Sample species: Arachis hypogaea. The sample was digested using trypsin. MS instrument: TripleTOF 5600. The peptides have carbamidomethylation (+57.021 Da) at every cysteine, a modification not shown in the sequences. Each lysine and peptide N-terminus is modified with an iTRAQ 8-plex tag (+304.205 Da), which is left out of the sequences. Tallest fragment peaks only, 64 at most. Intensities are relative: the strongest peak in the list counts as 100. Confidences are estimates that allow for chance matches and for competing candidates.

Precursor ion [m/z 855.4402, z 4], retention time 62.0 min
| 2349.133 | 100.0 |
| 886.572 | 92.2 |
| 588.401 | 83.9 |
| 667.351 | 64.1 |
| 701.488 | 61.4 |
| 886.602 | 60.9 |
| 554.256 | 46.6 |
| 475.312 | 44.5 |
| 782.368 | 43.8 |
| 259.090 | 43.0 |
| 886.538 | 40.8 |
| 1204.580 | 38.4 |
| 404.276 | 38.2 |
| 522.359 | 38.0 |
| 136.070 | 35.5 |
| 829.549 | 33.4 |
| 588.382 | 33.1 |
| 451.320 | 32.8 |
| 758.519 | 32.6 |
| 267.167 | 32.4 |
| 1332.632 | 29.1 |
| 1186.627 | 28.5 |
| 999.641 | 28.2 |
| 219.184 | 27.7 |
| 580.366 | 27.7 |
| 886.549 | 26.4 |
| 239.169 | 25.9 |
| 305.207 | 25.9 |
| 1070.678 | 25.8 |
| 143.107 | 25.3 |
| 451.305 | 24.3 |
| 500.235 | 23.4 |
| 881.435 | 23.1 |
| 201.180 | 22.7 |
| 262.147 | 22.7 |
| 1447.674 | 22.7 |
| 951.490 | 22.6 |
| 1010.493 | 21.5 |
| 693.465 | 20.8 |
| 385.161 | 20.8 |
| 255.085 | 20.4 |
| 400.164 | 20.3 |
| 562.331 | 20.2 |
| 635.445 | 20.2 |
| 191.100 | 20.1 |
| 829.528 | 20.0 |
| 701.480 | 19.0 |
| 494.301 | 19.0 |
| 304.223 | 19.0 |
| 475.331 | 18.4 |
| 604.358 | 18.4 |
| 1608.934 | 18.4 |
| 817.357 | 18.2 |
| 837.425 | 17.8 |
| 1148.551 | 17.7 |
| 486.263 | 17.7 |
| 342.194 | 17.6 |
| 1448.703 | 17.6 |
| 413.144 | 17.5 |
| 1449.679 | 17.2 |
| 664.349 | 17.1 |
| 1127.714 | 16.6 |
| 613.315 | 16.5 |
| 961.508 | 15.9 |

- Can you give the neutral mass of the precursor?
  Neutral mass: 3417.732 Da; formula: (m/z − 1.00728) × 4.

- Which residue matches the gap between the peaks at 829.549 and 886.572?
  Gap: 57.023 | Match: glycine (G) | Residue mass: 57.021

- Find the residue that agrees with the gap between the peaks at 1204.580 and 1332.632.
  Difference 128.052, in line with glutamine (Q) (residue mass 128.059).

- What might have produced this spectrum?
  VAIIGAGLAGMSTAVELLDQGHEVDIYESR
Conf.: secure, 99%
Alternatives: none close

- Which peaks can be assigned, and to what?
  m/z 262.15: y2
m/z 554.26: y4
m/z 667.35: y5
m/z 782.37: y6
m/z 881.44: y7
m/z 1010.49: y8
m/z 1204.58: y10
m/z 1332.63: y11
m/z 1447.67: y12
m/z 837.43: y14(2+)
m/z 2349.13: y21
m/z 404.28: b1
m/z 475.31: b2
m/z 588.40: b3
m/z 701.49: b4
m/z 758.52: b5
m/z 829.55: b6
m/z 886.57: b7
m/z 999.64: b8
m/z 1070.68: b9
m/z 1127.71: b10

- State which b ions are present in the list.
  b1, b2, b3, b4, b5, b6, b7, b8, b9 and b10.

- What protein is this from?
  Zeta-carotene desaturase (Ahy_A09g044218, A0A445BJQ8), residues 59 to 88; number of other genes with the same peptide: 1.

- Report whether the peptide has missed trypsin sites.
  It has none.